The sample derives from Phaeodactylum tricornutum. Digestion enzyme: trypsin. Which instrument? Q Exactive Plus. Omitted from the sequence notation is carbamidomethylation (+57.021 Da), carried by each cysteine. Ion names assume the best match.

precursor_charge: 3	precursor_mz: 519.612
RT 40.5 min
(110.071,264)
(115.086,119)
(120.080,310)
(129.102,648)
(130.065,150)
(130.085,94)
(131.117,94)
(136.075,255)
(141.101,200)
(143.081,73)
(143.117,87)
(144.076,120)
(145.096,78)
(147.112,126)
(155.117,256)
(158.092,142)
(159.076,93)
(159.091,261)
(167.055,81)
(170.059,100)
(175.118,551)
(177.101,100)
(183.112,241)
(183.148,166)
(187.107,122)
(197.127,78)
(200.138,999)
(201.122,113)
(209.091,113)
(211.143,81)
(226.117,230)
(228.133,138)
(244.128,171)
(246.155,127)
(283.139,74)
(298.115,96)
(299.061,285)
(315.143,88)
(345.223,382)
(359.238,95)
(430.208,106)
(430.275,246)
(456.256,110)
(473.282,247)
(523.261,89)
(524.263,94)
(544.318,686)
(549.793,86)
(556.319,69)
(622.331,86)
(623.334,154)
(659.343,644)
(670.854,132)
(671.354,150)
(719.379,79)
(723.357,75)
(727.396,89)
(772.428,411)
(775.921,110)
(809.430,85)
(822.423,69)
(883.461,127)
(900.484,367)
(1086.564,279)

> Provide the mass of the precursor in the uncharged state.
With 1.00728 as the proton mass, (m/z − 1.00728) × 3 = 1555.814 Da.

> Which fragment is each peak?
158.092 is y1-NH3 | 159.091 is imm(W) | 175.118 is y1 | 200.138 is a2 | 228.133 is b2 | 244.128 is internal DK | 315.143 is internal WQ | 345.223 is y3 | 430.208 is internal DKW | 456.256 is y4-NH3 | 473.282 is y4 | 544.318 is y5 | 556.319 is internal KWQL | 659.343 is y6 | 772.428 is y7 | 883.461 is y8-NH3 | 900.484 is y8 | 1086.564 is y9

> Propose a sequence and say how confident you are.
NIDKWQLDAQGIR
How sure: 99%
Lower-ranked matches: nothing close

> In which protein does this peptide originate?
Endoplasmic reticulum vesicle transporter N-terminal domain-containing protein (PTTT1_LOCUS49941, A0A8J9X6Z3), residues 80 to 92.

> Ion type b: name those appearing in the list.
b2.

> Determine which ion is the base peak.
For m/z 200.138, the assignment is a2: the first 2 residues (NI), charge 1+, minus CO.